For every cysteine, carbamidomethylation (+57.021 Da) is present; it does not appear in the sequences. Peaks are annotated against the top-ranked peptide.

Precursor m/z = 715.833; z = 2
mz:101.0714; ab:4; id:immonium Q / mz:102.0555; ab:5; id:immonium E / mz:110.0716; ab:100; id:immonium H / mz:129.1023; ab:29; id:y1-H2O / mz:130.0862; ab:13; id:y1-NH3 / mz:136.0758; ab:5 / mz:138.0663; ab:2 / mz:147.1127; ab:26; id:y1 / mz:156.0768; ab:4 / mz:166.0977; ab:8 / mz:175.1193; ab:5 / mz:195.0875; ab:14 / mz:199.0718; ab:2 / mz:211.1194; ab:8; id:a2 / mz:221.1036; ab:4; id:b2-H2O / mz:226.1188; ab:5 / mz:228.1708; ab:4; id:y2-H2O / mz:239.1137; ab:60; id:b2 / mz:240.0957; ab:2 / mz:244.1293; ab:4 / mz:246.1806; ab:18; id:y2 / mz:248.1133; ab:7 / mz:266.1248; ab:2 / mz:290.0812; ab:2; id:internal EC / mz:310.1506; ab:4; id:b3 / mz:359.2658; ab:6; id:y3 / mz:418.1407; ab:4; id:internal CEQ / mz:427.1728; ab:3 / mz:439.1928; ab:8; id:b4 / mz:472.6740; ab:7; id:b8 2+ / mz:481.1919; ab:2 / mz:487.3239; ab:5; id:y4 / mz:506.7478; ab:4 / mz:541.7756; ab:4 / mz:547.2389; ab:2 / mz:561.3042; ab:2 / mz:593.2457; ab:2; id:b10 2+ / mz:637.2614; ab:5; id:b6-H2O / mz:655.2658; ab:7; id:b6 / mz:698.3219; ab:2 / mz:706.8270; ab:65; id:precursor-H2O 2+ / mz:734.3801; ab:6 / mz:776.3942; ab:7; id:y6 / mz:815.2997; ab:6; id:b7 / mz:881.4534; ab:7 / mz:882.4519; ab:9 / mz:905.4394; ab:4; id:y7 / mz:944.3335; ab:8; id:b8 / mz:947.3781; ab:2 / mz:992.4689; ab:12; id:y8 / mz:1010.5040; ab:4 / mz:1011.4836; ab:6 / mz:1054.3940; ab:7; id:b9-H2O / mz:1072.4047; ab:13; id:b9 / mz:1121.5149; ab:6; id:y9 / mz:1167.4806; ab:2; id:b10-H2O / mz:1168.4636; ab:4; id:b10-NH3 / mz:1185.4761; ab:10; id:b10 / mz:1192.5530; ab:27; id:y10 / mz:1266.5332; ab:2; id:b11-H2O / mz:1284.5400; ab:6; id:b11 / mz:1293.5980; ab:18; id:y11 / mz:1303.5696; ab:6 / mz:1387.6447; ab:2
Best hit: HTAESECEQLVK
Match confidence: confident, 99%
Elemental formula: C58H95N17O23S | Calculated mass: 1429.6507 Da | Observed mass: 1429.651 Da

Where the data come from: Material from Homo sapiens was analysed. Ion dissociation was performed by HCD.